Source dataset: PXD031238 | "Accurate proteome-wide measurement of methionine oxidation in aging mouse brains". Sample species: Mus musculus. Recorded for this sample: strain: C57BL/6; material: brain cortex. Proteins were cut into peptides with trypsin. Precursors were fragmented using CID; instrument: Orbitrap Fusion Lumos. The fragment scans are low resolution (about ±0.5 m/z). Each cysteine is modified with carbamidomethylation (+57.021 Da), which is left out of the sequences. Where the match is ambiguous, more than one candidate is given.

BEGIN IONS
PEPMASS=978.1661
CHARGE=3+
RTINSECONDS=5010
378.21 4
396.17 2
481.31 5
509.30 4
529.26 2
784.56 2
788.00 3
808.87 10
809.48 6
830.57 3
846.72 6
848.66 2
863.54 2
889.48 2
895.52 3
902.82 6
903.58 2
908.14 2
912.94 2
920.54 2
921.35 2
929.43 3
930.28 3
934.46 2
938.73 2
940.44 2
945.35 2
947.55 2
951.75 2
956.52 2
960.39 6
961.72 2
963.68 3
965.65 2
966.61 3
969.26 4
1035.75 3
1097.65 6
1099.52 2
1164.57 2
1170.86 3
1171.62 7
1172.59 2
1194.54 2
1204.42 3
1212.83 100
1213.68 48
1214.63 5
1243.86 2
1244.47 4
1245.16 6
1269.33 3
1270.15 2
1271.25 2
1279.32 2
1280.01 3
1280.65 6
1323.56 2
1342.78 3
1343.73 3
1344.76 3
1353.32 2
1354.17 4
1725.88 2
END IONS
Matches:
- FTFIPEQ(+0.98)SFDQLLQLQEITLHNNR (doubtful)
- FTFIPEQSFDQ(+0.98)LLQLQEITLHNNR (doubtful)
- FTFIPEQSFDQLLQ(+0.98)LQEITLHNNR (doubtful)
Positional isomers that this scan does not fully resolve.
Measured neutral mass: 2931.476 Da
Assigned peaks (top candidate): a4 at 481.31; b4 at 509.30; y20(3+) at 808.87; b16(2+) at 969.26; y20(2+) at 1212.83; y21(2+) at 1269.33; b11-18 at 1323.56; y22(2+) at 1342.78